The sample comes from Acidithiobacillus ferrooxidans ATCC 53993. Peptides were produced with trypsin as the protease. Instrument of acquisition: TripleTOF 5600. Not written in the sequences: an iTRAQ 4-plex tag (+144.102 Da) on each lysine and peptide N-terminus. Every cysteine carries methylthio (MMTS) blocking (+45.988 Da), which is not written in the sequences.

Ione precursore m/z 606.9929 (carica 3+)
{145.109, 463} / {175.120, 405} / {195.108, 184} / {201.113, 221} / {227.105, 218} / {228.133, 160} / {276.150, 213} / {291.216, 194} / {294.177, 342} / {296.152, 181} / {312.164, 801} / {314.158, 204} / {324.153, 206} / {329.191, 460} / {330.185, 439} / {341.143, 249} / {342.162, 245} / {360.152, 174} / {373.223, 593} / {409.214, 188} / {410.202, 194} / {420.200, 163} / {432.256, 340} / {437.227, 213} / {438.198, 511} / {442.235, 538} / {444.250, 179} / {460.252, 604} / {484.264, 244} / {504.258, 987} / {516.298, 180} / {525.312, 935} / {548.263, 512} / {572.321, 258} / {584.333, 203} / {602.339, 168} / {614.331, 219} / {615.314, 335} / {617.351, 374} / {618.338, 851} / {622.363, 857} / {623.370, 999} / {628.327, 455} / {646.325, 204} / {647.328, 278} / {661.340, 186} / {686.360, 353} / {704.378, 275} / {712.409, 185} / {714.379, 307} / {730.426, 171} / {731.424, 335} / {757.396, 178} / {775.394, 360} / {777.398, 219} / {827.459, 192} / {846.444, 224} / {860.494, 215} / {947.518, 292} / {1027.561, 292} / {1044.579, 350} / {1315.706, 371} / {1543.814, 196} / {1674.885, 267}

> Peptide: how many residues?
It contains 15 residues.

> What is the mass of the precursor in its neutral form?
The m/z less the proton mass (1.00728), all multiplied by 3, is 1817.957 Da.

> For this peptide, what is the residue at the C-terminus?
Arginine [R].

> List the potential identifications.
MLDISAAEIVETARR
ID confidence: 99%

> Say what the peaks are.
145.109,cleaved tag
175.120,y1
276.150,b1
329.191,int(TAR)
504.258,b3
614.331,y5-H2O
615.314,y5-NH3
617.351,b4
686.360,b5-H2O
704.378,b5
714.379,y6-NH3
731.424,y6
757.396,b6-H2O
827.459,y7-NH3
846.444,b7
1027.561,y9-NH3
1044.579,y9
1543.814,y14

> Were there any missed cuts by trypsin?
Uncut after R14; total 1.

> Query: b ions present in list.
b1, b3, b4, b5 and b7.

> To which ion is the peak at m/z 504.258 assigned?
The signal at m/z 504.258 corresponds to b3, namely the first 3 residues (MLD), charge 1+.

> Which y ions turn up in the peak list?
y1, y6, y9 and y14.